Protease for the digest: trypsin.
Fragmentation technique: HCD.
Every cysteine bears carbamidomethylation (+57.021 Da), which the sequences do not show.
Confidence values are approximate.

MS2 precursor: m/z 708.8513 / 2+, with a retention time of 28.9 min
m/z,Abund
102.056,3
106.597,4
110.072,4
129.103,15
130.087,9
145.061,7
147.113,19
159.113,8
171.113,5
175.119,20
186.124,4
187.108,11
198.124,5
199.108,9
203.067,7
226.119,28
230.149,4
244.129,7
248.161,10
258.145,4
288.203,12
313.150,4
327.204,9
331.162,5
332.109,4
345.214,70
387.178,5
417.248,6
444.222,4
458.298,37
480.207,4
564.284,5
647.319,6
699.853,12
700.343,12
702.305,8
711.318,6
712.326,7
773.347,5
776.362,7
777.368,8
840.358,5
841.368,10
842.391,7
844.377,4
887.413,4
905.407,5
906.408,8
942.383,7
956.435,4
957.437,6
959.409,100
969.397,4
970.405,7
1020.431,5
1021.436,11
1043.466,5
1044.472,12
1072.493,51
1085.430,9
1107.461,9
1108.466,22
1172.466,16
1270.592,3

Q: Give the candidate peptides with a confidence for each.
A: RSAEEEAADLPTK (0.99)

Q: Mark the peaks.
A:
102.056 imm. E
129.103 y1-H2O
130.087 y1-NH3
147.113 y1
171.113 internal PT-CO
199.108 internal PT
230.149 y2-H2O
248.161 y2
327.204 y3-H2O
345.214 y3
387.178 b7++
444.222 b4
458.298 y4
480.207 b9++
699.853 parent-H2O++
700.343 parent-NH3++
702.305 b6
773.347 b7
844.377 b8
942.383 b9-NH3
959.409 b9
1072.493 b10
1270.592 b12

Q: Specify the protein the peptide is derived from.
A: PEST proteolytic signal-containing nuclear protein (PCNP, Q8WW12), residues 52 to 64.